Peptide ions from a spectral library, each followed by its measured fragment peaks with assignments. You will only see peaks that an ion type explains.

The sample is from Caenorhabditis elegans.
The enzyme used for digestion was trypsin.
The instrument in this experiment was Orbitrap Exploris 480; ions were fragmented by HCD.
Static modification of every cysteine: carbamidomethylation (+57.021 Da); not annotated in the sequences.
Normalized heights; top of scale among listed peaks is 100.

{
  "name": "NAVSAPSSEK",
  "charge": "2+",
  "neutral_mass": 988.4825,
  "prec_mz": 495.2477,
  "peaks": [[129.102, 10, "y1-H2O"], [147.112, 4, "y1"], [158.092, 69, "a2"], [186.086, 65, "b2"], [257.160, 3, "a3"], [258.144, 3, "y2-H2O"], [267.144, 5, "b3-H2O"], [268.126, 9, "b3-NH3"], [276.156, 3, "y2"], [285.154, 31, "b3"], [363.185, 8, "y3"], [401.167, 8, "internal PSSE"], [450.217, 3, "y4"], [529.259, 6, "y5-H2O"], [547.269, 63, "y5"], [618.305, 18, "y6"], [687.322, 3, "y7-H2O"], [705.337, 100, "y7"], [804.405, 48, "y8"], [875.441, 4, "y9"]]
}
Chance of being right: 99%

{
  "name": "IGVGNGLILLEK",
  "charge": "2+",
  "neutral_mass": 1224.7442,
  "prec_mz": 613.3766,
  "peaks": [[129.101, 33, "y1-H2O"], [130.085, 6, "y1-NH3"], [143.116, 8, "a2"], [147.112, 16, "y1"], [157.096, 20, "internal GV"], [171.112, 49, "b2"], [199.180, 35, "internal LI-CO"], [227.174, 20, "internal LI"], [258.143, 11, "y2-H2O"], [270.181, 7, "b3"], [276.155, 19, "y2"], [389.237, 27, "y3"], [424.223, 7, "b5-NH3"], [481.238, 6, "b6-NH3"], [502.322, 33, "y4"], [594.316, 10, "b7-NH3"], [604.369, 9, "precursor-H2O^2+"], [615.405, 21, "y5"], [728.488, 9, "y6"], [785.510, 35, "y7"], [899.550, 27, "y8"], [939.549, 15, "y9-NH3"], [956.576, 100, "y9"], [1055.636, 17, "y10"], [1112.660, 62, "y11"]]
}
Chance of being right: 99%

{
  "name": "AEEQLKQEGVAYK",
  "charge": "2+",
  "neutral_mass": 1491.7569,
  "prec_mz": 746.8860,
  "peaks": [[129.101, 63, "y1-H2O"], [130.086, 25, "y1-NH3"], [136.075, 51, "immonium Y"], [147.112, 100, "y1"], [173.091, 45, "a2"], [201.086, 81, "b2"], [228.133, 64, "internal GVA"], [258.107, 25, "internal EQ"], [310.174, 85, "y2"], [330.128, 30, "b3"], [381.211, 61, "y3"], [458.186, 45, "b4"], [518.291, 82, "y9^2+"], [537.303, 25, "y5"], [571.269, 28, "b5"], [573.815, 24, "y10-NH3^2+"], [646.837, 67, "y11^2+"], [666.340, 34, "y6"], [711.371, 60, "y12^2+"], [738.372, 33, "precursor-NH3^2+"], [794.397, 38, "y7"], [922.492, 95, "y8"], [1035.580, 42, "y9"], [1112.556, 25, "b10"], [1183.585, 30, "b11"], [1292.666, 27, "y11"]]
}
Chance of being right: 99%

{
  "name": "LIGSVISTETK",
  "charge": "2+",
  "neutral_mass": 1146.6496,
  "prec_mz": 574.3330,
  "peaks": [[129.101, 10, "y1-H2O"], [130.086, 4, "y1-NH3"], [147.112, 12, "y1"], [199.179, 92, "a2"], [201.123, 5, "internal IS"], [227.174, 26, "b2"], [248.159, 6, "y2"], [357.213, 5, "internal IGSV"], [461.217, 6, "y4-NH3"], [478.250, 8, "y4"], [565.282, 21, "y5"], [661.333, 10, "y6-NH3"], [678.364, 21, "y6"], [777.430, 9, "y7"], [864.460, 9, "y8"], [903.470, 11, "y9-H2O"], [921.482, 100, "y9"], [1034.559, 9, "y10"]]
}
Chance of being right: 99%